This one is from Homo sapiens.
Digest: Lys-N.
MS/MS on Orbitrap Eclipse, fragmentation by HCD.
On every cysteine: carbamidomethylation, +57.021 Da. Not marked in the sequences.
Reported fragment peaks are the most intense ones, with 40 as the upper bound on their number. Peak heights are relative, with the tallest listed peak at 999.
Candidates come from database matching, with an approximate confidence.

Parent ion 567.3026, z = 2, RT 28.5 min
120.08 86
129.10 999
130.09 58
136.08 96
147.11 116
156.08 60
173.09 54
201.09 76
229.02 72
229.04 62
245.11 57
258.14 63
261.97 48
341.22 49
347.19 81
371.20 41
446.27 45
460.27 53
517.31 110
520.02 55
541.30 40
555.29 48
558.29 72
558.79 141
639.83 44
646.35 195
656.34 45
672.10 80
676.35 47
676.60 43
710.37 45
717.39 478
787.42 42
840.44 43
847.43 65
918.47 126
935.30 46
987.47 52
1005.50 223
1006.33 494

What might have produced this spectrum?
1. KSANSWLAEK | 0.99

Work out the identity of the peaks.
129.10 [y_1-H2O] | 130.09 [y_1-NH3] | 147.11 [y_1] | 258.14 [y_2-H2O] | 347.19 [y_3] | 460.27 [y_4] | 558.29 [precursor-H2O++] | 558.79 [precursor-NH3++] | 646.35 [y_5] | 787.42 [b_7] | 840.44 [b_8-H2O] | 847.43 [y_7] | 918.47 [y_8] | 987.47 [b_9] | 1005.50 [y_9]

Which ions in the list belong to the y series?
y1, y3, y4, y5, y7, y8 and y9.

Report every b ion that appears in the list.
b7 and b9.

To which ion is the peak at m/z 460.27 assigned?
The peak at m/z 460.27 is the ion y_4, which here means the last 4 residues (LAEK), charge 1+.